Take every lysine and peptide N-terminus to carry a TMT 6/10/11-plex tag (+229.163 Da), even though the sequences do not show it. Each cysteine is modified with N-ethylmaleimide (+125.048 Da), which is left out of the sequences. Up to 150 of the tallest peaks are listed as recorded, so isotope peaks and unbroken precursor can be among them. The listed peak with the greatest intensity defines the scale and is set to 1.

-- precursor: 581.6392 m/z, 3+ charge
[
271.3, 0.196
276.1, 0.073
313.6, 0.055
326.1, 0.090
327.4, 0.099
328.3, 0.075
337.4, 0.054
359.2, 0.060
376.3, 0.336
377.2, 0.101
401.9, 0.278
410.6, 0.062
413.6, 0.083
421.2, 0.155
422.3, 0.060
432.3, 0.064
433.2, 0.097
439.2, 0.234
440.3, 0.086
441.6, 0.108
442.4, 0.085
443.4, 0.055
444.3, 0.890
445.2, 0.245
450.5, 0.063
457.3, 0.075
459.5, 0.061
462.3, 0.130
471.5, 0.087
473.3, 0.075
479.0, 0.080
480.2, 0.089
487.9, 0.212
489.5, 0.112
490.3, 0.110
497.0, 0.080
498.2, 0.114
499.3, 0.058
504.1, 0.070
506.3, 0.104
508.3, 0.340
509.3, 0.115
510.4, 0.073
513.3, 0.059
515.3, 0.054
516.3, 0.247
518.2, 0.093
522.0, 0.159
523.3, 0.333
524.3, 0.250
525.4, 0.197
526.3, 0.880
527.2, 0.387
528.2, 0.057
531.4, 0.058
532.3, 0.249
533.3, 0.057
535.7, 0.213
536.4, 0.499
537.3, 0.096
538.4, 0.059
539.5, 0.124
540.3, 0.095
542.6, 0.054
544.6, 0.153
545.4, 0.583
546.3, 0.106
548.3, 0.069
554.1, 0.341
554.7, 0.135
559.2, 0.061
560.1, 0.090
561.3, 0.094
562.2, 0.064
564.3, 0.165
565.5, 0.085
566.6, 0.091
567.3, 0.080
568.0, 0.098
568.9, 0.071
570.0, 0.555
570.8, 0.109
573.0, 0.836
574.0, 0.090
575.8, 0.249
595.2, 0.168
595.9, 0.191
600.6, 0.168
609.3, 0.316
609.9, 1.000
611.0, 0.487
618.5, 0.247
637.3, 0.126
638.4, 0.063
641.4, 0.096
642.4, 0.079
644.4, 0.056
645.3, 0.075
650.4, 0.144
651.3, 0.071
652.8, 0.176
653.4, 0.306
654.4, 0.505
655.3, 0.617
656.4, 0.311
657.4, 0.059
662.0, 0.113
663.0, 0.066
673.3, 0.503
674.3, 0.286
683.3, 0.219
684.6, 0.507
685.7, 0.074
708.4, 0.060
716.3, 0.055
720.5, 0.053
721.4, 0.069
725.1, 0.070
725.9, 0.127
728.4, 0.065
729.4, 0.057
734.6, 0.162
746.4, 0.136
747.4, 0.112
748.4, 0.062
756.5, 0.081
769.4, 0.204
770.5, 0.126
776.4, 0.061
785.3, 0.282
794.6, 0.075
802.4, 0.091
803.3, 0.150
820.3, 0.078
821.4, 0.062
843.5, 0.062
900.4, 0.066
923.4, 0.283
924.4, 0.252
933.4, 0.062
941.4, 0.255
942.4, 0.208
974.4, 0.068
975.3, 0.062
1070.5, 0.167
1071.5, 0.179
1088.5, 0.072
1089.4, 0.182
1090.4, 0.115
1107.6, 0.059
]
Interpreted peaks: {"276.1": "y2", "439.2": "y3", "526.3": "y4", "673.3": "y5", "820.3": "y6", "974.4": "y8", "487.9": "y8++", "1089.4": "y9", "545.4": "y9++", "650.4": "y11++", "444.3": "b2", "654.4": "b4", "769.4": "b5", "923.4": "b7", "462.3": "b7++", "1070.5": "b8", "609.3": "b9++", "734.6": "b11++", "421.2": "y3-H2O", "523.3": "b3-H2O", "513.3": "a3", "440.3": "y3 M+1", "445.2": "b2 M+1", "527.2": "y4 M+1", "674.3": "y5 M+1", "770.5": "b5 M+1", "1090.4": "y9 M+1"}
Best hit: TIPIDGD(-18.01)FFSYTR [0.75]; TIPID(-18.01)GDFFSYTR [0.10]
These differ only in where the modification sits.
Protein's organism: Mus musculus
Observed mass: 1741.896 Da

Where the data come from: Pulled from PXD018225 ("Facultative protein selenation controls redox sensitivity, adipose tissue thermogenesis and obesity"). Species: Mus musculus. Proteolysis was carried out with trypsin. Spectra from LTQ Orbitrap Velos, fragmentation method CID. The fragment scans are low resolution (about ±0.5 m/z).